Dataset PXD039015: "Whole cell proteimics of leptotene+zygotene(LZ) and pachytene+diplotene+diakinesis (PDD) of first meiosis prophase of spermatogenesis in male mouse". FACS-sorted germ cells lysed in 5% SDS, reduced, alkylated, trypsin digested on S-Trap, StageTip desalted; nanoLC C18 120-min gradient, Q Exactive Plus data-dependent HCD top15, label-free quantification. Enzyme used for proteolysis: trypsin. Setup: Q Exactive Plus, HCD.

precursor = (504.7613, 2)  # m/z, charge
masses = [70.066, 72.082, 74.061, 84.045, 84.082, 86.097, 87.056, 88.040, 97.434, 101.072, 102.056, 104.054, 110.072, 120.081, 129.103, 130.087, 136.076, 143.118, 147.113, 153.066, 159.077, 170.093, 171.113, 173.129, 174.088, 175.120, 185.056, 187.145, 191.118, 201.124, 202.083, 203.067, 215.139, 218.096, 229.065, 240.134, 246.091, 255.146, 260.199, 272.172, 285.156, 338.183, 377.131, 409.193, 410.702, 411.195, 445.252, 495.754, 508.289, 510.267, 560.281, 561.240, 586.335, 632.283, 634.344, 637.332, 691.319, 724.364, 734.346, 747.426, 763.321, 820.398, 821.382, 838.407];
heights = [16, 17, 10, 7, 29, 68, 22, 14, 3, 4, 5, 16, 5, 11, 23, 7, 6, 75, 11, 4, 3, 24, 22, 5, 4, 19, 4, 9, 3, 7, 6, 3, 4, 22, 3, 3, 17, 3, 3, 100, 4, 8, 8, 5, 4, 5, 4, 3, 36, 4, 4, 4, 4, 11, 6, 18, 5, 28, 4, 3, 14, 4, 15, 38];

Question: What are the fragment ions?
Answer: E-H2O immonium 84.05, L/I immonium 86.10, N immonium 87.06, E immonium 102.06, Y immonium 136.08, a2 143.12, b2 171.11, NS-CO internal 174.09, y1 175.12, NS internal 202.08, b3 285.16, y2 338.18, y7-H2O^2+ 410.70, y7-NH3^2+ 411.20, p-H2O^2+ 495.75, y4 508.29, y5 637.33, y6 724.36, y7-H2O 820.40, y7-NH3 821.38, y7 838.41

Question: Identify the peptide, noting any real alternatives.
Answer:
#1 GLNSEGLYR	very high

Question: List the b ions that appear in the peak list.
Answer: b2 and b3.

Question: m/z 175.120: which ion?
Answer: m/z 175.120 is y1: the last residue (R), charge 1+.

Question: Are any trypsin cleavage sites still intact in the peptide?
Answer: Missed cleavages: none.